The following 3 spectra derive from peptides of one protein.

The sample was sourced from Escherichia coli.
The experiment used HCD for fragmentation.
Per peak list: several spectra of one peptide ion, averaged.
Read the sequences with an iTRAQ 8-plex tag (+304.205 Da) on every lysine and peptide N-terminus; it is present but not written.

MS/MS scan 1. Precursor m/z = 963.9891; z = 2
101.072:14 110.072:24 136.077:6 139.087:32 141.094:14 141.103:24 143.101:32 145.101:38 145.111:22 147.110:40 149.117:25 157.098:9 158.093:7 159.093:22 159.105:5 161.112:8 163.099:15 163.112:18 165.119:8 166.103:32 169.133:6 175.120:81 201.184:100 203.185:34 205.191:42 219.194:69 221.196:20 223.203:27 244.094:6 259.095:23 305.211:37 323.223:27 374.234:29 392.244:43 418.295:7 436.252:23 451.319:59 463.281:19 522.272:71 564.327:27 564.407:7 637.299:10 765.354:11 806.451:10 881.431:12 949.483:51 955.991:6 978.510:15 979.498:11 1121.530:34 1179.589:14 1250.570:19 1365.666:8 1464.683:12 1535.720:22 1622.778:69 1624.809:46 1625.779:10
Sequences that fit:
* SATLEGDAIQDFAER (confidence 99%)
Fragment annotation:
101.072 14 imm. Q
110.072 24 n/a
136.077 6 n/a
139.087 32 n/a
141.094 14 n/a
141.103 24 n/a
143.101 32 n/a
145.101 38 n/a
145.111 22 n/a
147.110 40 n/a
149.117 25 n/a
157.098 9 n/a
158.093 7 y1-NH3
159.093 22 n/a
159.105 5 n/a
161.112 8 n/a
163.099 15 n/a
163.112 18 n/a
165.119 8 n/a
166.103 32 n/a
169.133 6 n/a
175.120 81 y1
201.184 100 n/a
203.185 34 n/a
205.191 42 n/a
219.194 69 n/a
221.196 20 n/a
223.203 27 n/a
244.094 6 int GDA
259.095 23 n/a
305.211 37 tag ion
323.223 27 n/a
374.234 29 n/a
392.244 43 b1
418.295 7 n/a
436.252 23 n/a
451.319 59 n/a
463.281 19 b2
522.272 71 y4
564.327 27 b3
564.407 7 n/a
637.299 10 y5
765.354 11 y6
806.451 10 b5
881.431 12 n/a
949.483 51 y8
955.991 6 n/a
978.510 15 b7
979.498 11 b7+i
1121.530 34 y10
1179.589 14 n/a
1250.570 19 y11
1365.666 8 n/a
1464.683 12 y13
1535.720 22 y14
1622.778 69 n/a
1624.809 46 n/a
1625.779 10 n/a

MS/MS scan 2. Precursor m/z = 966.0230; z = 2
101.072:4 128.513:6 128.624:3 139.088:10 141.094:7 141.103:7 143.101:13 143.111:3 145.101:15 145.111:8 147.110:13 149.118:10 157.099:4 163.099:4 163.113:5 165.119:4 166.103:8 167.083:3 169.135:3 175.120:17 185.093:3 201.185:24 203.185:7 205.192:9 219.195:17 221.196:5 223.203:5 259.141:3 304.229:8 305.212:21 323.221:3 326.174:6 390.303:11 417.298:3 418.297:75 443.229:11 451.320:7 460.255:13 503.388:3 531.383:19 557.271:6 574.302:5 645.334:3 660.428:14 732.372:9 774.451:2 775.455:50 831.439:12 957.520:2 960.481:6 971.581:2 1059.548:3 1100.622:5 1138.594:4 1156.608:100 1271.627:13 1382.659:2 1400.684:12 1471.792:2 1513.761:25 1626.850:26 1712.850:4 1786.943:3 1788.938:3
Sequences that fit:
* LLEDPVEVSANPSTR (confidence 99%)
Fragment annotation:
101.072 4 n/a
128.513 6 n/a
128.624 3 n/a
139.088 10 n/a
141.094 7 n/a
141.103 7 n/a
143.101 13 n/a
143.111 3 n/a
145.101 15 n/a
145.111 8 n/a
147.110 13 n/a
149.118 10 n/a
157.099 4 int PS-CO
163.099 4 n/a
163.113 5 n/a
165.119 4 n/a
166.103 8 n/a
167.083 3 int PS-H2O
169.135 3 n/a
175.120 17 y1
185.093 3 int PS
201.185 24 n/a
203.185 7 n/a
205.192 9 n/a
219.195 17 n/a
221.196 5 n/a
223.203 5 n/a
259.141 3 y2-NH3
304.229 8 n/a
305.212 21 tag ion
323.221 3 n/a
326.174 6 int PVE
390.303 11 a1
417.298 3 n/a
418.297 75 b1
443.229 11 y4-NH3
451.320 7 n/a
460.255 13 y4
503.388 3 a2
531.383 19 b2
557.271 6 y5-NH3
574.302 5 y5
645.334 3 y6
660.428 14 b3
732.372 9 y7
774.451 2 n/a
775.455 50 b4
831.439 12 y8
957.520 2 p-NH3^2
960.481 6 y9
971.581 2 b6
1059.548 3 y10
1100.622 5 b7
1138.594 4 y11-H2O
1156.608 100 y11
1271.627 13 y12
1382.659 2 y13-H2O
1400.684 12 y13
1471.792 2 b11
1513.761 25 y14
1626.850 26 n/a
1712.850 4 n/a
1786.943 3 n/a
1788.938 3 n/a

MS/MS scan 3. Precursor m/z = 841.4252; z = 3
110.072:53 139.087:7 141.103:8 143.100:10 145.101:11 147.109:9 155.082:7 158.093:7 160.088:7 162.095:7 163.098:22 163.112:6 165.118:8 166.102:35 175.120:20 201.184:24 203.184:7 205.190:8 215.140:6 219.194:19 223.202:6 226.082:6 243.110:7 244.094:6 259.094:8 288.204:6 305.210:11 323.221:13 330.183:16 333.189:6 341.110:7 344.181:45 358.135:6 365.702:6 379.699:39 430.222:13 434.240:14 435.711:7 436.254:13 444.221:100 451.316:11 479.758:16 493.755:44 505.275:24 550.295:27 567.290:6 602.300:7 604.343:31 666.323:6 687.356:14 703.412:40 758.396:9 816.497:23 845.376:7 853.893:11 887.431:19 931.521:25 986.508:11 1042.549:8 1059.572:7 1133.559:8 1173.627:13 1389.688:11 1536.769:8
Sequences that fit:
* MNHAEVFSENQDIVVATTGR (confidence 99%)
Fragment annotation:
110.072 53 imm. H
139.087 7 n/a
141.103 8 n/a
143.100 10 n/a
145.101 11 n/a
147.109 9 n/a
155.082 7 n/a
158.093 7 y1-NH3
160.088 7 n/a
162.095 7 n/a
163.098 22 n/a
163.112 6 n/a
165.118 8 n/a
166.102 35 n/a
175.120 20 y1
201.184 24 n/a
203.184 7 n/a
205.190 8 n/a
215.140 6 n/a
219.194 19 n/a
223.202 6 n/a
226.082 6 int EN-H2O
243.110 7 int NQ
244.094 6 int EN
259.094 8 n/a
288.204 6 n/a
305.210 11 tag ion
323.221 13 n/a
330.183 16 n/a
333.189 6 y3
341.110 7 n/a
344.181 45 b3^2
358.135 6 int NQD
365.702 6 n/a
379.699 39 b4^2
430.222 13 n/a
434.240 14 y4
435.711 7 b5-NH3^2
436.254 13 b1
444.221 100 b5^2
451.316 11 n/a
479.758 16 n/a
493.755 44 b6^2
505.275 24 y5
550.295 27 b2
567.290 6 b7^2
602.300 7 b8-NH3^2
604.343 31 y6
666.323 6 b9-H2O^2
687.356 14 b3
703.412 40 y7
758.396 9 b4
816.497 23 y8
845.376 7 b12-NH3^2
853.893 11 b12^2
887.431 19 b5
931.521 25 y9
986.508 11 b6
1042.549 8 y10-NH3
1059.572 7 y10
1133.559 8 b7
1173.627 13 y11
1389.688 11 y13
1536.769 8 y14

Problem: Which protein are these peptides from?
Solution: ATP-dependent RNA helicase SrmB (srmB, P21507).

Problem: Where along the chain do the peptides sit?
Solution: MNHAEVFSENQDIVVATTGR (117-136), SATLEGDAIQDFAER (188-202), LLEDPVEVSANPSTR (203-217).

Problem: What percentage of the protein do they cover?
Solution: 11% coverage, from 50 of 444 residues.